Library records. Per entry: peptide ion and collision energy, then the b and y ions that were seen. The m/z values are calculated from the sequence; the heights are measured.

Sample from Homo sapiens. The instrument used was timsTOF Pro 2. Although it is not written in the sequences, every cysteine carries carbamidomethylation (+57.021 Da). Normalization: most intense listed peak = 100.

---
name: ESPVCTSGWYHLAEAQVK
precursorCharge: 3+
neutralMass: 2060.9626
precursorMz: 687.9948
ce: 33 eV
mz_values: [448.25, 574.32, 645.36, 651.34, 694.85, 745.38, 758.44, 825.39, 874.92, 895.50, 923.45, 1058.56]
intensity_values: [52, 39, 33, 20, 52, 100, 18, 46, 38, 20, 52, 50]
ann: ["y8^2+", "y5", "y6", "y11^2+", "y12^2+", "y13^2+", "y7", "y14^2+", "y15^2+", "y8", "y16^2+", "y9"]

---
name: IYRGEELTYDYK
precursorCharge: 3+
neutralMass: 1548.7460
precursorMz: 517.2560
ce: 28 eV
mz_values: [310.18, 425.20, 588.27, 619.32, 637.31, 689.31, 718.84, 748.36, 802.40, 861.45, 931.44]
intensity_values: [58, 26, 100, 45, 79, 66, 34, 98, 60, 38, 42]
ann: ["y2", "y3", "y4", "b5", "y10^2+", "y5", "y11^2+", "b6", "y6", "b7", "y7"]

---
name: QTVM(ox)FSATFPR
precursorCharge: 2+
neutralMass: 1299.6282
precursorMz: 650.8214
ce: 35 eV
mz_values: [230.11, 272.17, 419.24, 520.29, 591.32, 678.36, 825.43, 972.46, 1071.53]
intensity_values: [75, 66, 68, 56, 58, 35, 100, 46, 59]
ann: ["b2", "y2", "y3", "y4", "y5", "y6", "y7", "y8", "y9"]

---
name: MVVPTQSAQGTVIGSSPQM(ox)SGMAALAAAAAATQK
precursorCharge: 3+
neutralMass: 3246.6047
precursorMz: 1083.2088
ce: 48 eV
mz_values: [427.24, 447.26, 518.29, 589.33, 656.34, 731.40, 743.38, 802.44, 814.41, 852.92, 896.44, 915.53, 942.47, 986.56, 999.49, 1057.60, 1074.54, 1100.54, 1245.66, 1312.69, 1369.71, 1479.73, 1640.83]
intensity_values: [79, 97, 62, 55, 31, 42, 36, 39, 63, 100, 56, 69, 23, 85, 89, 52, 45, 55, 44, 13, 54, 47, 34]
ann: ["b4", "y4", "y5", "y6", "b6", "y8", "b7", "y9", "b8", "y18^2+", "y19^2+", "y10", "b9", "y11", "b10", "y12", "y23^2+", "b11", "y14", "b13", "b14", "y16", "b17"]

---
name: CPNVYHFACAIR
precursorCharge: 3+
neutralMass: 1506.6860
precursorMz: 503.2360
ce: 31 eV
mz_values: [437.72, 471.20, 519.25, 519.27, 590.31, 625.81, 737.38, 771.32, 874.44, 1037.50, 1250.61]
intensity_values: [93, 96, 84, 100, 53, 98, 100, 98, 93, 89, 48]
ann: ["y7^2+", "b4", "y8^2+", "y4", "y5", "y10^2+", "y6", "b6", "y7", "y8", "y10"]